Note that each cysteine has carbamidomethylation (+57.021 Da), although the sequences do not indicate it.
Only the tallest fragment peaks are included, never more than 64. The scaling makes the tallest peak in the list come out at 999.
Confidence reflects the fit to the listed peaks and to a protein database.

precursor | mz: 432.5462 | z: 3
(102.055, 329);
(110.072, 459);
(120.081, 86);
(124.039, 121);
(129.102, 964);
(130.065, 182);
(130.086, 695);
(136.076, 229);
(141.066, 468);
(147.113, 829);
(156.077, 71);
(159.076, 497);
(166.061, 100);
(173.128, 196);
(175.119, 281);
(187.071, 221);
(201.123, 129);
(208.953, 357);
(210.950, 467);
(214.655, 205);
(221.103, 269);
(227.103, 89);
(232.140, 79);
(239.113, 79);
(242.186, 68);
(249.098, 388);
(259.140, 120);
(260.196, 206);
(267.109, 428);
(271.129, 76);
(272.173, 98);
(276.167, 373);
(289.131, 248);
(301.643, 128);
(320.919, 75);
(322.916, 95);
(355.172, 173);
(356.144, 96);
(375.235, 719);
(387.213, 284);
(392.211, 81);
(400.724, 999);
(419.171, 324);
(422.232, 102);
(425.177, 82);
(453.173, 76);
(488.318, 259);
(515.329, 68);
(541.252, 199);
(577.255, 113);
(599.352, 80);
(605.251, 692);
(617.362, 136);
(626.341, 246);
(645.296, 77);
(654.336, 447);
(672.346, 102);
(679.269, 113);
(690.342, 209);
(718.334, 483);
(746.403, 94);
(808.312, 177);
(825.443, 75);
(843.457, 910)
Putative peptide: GEEHPEELVTR (prob. 0.99)
PTMs: none
Intensity explained: 30%
Cleavages seen: 8 of 10
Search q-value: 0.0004
Protein's organism: Xenopus laevis
Neutral mass: 1294.617 Da
Fragment assignments: {"imm(E)": 102.055, "imm(H)": 110.072, "a2": 159.076, "y1": 175.119, "b2": 187.071, "y2-NH3": 259.140, "y2": 276.167, "int(PEE)": 356.144, "y3": 375.235, "y7++": 422.232, "a4": 425.177, "b4": 453.173, "y4": 488.318, "y5-H2O": 599.352, "y5": 617.362, "b6": 679.269, "y6": 746.403, "b7": 808.312, "y7-H2O": 825.443, "y7": 843.457}

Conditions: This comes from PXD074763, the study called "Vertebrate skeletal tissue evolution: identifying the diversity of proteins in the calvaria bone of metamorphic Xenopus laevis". This sample is of Xenopus laevis origin. Stage NF60 calvaria cleaned with collagenase/trypsin and dried, chondroitinase-treated, then extracted sequentially with 4 M guanidine (E1) and 0.5 M EDTA (E2). SP3 cleanup and trypsin digestion, reversed-phase nanoLC on UltiMate 3000 with Q Exactive HF-X, HCD. Conditions of this sample: material: calvaria bone (frontoparietal); time: stage NF60 (metamorphic tadpole). Proteolysis was carried out with trypsin. The peptide ions were fragmented by HCD; the mass spectrometer was Q Exactive HF-X.